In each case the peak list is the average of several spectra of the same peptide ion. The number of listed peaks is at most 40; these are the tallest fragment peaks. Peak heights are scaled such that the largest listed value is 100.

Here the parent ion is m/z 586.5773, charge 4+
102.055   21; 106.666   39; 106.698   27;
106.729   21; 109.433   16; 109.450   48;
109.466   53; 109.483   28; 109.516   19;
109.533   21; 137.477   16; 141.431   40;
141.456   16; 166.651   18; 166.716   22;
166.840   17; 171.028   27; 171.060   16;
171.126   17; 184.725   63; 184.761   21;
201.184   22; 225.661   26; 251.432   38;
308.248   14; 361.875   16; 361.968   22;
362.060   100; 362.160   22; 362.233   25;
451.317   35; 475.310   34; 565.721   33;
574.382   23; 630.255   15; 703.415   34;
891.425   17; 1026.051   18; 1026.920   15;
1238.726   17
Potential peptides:
#1 [iTRAQ8plex]-GLVEVEAAAC[Carbamidomethyl]LC[Carbamidomethyl]TTLK[iTRAQ8plex]	0.90
Chemical formula: C87[13C]14H175N25[15N]2O31S2 | Calculated monoisotopic mass: 2342.2799 Da | Explained intensity: 16% | Bonds covered: 5 of 15 | Residues whose order the peaks leave open: V5-L15
Peaks accounted for:
102.055 Imm-E
362.233 b1
451.317 y1
475.310 b2
574.382 b3
703.415 b4

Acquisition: Organism(s): Arabidopsis thaliana. Fragment ions were generated by HCD.